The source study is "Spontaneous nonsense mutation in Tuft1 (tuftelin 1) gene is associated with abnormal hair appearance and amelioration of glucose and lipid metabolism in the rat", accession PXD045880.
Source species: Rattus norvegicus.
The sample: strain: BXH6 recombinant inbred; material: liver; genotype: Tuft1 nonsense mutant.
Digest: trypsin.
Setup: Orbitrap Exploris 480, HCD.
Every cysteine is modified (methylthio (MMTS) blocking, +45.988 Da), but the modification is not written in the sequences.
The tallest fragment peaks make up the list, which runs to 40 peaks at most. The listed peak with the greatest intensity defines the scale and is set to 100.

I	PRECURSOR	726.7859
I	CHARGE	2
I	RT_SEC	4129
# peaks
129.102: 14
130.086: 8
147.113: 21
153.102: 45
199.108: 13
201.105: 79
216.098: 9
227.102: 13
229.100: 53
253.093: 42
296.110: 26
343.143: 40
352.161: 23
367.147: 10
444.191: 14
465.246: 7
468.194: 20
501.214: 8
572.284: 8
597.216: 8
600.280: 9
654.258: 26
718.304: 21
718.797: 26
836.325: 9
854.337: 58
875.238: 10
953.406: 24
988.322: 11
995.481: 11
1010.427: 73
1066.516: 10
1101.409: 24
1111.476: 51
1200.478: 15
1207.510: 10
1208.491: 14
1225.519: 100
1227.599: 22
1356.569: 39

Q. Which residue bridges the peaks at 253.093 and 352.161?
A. The spacing of 99.068 matches valine (V), whose residue mass is 99.068.

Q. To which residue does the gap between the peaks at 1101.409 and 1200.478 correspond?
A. The spacing of 99.069 matches valine (V), whose residue mass is 99.068.

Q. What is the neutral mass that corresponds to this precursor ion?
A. Subtract 1.00728 from the m/z and multiply the result by 2: 1451.557 Da.

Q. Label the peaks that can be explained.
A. b2 253.093, y2 296.110, y9 1101.409, b3 352.161, y1 147.113, y10 1200.478, y1-H2O 129.102, y8 988.322, y7 875.238, y1-NH3 130.086, b4 465.246

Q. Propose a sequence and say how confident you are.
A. DHVLLCEGEDCK
ID confidence: very high

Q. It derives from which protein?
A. Jupiter microtubule associated homolog 2 (Jpt2, Q5BK20), residues 113 to 124 (not unique: other genes encoding it, 2).

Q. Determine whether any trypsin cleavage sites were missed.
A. No, none.

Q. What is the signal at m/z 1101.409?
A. The peak at m/z 1101.409 is assigned to y9, which represents the last 9 residues (LLCEGEDCK), charge 1+.